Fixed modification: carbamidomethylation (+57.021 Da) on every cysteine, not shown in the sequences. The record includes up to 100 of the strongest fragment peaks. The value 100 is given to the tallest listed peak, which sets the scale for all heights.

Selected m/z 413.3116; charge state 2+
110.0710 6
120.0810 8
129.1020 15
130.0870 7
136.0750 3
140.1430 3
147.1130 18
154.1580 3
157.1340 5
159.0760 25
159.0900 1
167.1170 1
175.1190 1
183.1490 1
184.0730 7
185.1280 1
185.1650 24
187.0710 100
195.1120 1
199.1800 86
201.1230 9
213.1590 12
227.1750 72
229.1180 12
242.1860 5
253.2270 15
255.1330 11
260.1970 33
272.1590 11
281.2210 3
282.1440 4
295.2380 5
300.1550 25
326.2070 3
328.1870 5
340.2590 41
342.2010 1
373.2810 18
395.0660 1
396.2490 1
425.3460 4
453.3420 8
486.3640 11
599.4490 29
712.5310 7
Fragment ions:
147.1130 y1 +K
260.1970 y2 +L
373.2810 y3 +I
486.3640 y4 +I
599.4490 y5 +I
712.5310 y6 +L
227.1750 b2 +LL
340.2590 b3 +I
453.3420 b4 +I
129.1020 y1-18
130.0870 y1-17
242.1860 y2-18
199.1800 a2
425.3460 a4
Likeliest peptide: LLIIILK (confidence 70%) or IILLILK (confidence 15%) or LLLILIK (confidence 15%)
Leucine and isoleucine cannot be told apart here.
Neutral mass: 824.609 Da

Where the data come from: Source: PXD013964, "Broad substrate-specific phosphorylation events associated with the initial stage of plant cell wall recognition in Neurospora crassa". The analysed material came from Neurospora crassa. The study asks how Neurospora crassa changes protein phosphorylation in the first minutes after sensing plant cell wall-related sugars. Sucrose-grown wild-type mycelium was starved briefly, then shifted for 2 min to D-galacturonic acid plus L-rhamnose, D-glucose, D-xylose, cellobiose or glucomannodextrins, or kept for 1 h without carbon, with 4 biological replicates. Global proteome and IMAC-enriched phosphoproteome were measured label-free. Conditions of this sample: strain: FGSC 2489; genotype: wild type; medium: Vogel's salts, pre-grown on 2% sucrose; treatment: glucomannodextrins; dose: 2 mM; time: 2 minute. The protein sample was treated with trypsin for digestion. Note that the instrument was Q Exactive.